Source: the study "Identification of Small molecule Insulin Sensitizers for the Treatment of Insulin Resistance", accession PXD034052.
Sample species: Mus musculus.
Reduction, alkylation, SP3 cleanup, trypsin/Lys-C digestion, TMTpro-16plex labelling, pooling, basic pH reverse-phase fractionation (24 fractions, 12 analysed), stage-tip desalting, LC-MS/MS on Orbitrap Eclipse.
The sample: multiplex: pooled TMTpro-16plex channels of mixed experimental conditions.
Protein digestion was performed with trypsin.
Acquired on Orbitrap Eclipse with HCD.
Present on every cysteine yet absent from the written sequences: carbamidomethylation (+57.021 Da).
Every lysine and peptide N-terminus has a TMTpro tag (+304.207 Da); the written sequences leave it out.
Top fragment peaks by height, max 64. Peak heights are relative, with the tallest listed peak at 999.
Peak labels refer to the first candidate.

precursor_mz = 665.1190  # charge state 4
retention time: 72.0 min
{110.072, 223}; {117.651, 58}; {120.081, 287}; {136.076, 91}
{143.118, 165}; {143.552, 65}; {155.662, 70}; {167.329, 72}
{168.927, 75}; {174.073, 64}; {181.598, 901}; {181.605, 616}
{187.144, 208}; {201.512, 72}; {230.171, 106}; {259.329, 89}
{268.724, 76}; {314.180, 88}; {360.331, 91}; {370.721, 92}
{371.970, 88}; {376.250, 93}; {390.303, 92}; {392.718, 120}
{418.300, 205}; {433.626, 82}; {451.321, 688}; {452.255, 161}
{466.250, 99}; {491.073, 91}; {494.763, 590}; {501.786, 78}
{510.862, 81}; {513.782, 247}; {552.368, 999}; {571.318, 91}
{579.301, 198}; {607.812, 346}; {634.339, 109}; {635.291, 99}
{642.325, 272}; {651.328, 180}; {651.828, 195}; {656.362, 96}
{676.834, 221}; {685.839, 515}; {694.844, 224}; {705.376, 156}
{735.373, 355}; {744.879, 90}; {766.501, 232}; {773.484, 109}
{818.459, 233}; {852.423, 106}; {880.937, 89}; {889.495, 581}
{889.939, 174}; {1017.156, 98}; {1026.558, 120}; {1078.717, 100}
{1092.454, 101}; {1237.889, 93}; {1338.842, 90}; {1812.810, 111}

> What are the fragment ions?
110.07 (immonium H), 120.08 (immonium F), 376.25 (b1), 451.32 (y1), 513.78 (b7^2), 552.37 (y2), 579.30 (b8^2), 607.81 (b9^2), 634.34 (b3), 642.33 (b10-H2O^2), 651.33 (b10^2), 651.83 (b10^2 isotope), 685.84 (b11-H2O^2), 694.84 (b11^2), 705.38 (b4), 735.37 (b12-H2O^2), 766.50 (y4), 818.46 (b5), 852.42 (b14-H2O^2), 880.94 (b15-H2O^2), 889.50 (b6), 889.94 (b15^2), 1026.56 (b7)

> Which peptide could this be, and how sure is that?
AEEALAHMGSSVFSGITLTK
How sure: confident, 99%

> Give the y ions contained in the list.
y1, y2 and y4.